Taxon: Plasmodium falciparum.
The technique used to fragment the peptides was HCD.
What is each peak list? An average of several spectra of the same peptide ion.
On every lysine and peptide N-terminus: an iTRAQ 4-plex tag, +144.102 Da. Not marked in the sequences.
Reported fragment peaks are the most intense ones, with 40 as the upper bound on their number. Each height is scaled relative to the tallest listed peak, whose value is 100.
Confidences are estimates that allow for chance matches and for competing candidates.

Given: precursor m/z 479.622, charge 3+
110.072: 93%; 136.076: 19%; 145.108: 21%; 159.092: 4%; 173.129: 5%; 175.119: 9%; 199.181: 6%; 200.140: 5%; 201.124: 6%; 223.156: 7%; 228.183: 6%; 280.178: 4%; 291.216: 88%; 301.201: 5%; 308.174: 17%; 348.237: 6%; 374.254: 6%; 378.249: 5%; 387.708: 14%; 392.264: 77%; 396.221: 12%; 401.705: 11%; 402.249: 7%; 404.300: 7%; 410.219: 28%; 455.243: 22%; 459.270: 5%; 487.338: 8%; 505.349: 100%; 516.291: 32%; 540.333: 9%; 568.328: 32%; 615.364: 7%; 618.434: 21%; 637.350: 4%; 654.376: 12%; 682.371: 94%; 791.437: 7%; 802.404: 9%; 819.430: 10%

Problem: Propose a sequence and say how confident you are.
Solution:
1. YFLNHILTK | 99%

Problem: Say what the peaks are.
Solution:
mz,ion
110.072,immonium H
136.076,immonium Y
145.108,cleaved tag
280.178,a1
291.216,y1
308.174,b1
374.254,y2-H2O
378.249,y5^2+
392.264,y2
401.705,b5-NH3^2+
410.219,b5^2+
455.243,b2
487.338,y3-H2O
505.349,y3
540.333,a3
568.328,b3
618.434,y4
654.376,a4
682.371,b4
791.437,a5
802.404,b5-NH3
819.430,b5

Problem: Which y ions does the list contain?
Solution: y1, y2, y3, y4 and y5.

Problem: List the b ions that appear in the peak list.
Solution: b1, b2, b3, b4 and b5.